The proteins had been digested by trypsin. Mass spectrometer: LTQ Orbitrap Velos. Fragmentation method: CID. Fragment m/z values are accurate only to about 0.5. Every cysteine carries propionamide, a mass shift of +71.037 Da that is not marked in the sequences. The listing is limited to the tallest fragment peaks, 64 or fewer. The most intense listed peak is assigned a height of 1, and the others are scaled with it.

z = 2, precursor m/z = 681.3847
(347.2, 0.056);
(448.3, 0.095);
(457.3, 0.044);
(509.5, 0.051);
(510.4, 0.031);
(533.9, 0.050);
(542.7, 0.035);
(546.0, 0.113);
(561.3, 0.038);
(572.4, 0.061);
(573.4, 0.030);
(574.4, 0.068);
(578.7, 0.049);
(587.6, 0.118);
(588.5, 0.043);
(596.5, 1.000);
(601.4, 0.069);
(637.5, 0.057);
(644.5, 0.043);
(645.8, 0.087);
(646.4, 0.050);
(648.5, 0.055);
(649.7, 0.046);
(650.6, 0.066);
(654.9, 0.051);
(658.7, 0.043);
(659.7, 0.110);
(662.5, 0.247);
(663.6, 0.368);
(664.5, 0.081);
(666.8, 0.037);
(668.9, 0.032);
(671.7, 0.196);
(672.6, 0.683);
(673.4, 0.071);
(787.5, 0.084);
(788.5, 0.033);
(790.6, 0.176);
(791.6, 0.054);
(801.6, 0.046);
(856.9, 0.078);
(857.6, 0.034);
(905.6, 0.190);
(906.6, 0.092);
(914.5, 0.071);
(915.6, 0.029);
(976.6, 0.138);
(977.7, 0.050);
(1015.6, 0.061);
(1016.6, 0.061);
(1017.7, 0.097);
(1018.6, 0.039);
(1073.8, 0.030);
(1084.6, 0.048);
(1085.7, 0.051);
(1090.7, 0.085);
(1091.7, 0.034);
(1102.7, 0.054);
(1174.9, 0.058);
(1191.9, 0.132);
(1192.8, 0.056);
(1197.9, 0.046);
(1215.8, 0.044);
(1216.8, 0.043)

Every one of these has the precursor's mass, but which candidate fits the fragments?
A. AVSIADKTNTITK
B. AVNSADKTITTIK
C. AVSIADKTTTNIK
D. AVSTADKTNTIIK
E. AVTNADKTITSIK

E, i.e. AVTNADKTITSIK.

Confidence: very strong
What each peak is:
mz,ion
596.5,y11 2+
672.6,precursor-H2O 2+
662.5,y6
905.6,y8
790.6,y7
976.6,y9
1191.9,y11
587.6,y11-H2O 2+
546.0,y10 2+
448.3,y4
906.6,y8 M+1
1090.7,y10
914.5,b9
1015.6,b10
572.4,b6
347.2,y3
1192.8,y11 M+1
1102.7,b11
791.6,y7 M+1
1085.7,b11-NH3
977.7,y9 M+1
1084.6,b11-H2O
801.6,b8
1215.8,b12
457.3,b5
644.5,y6-H2O
561.3,y5
1091.7,y10 M+1
573.4,b6 M+1
915.6,b9 M+1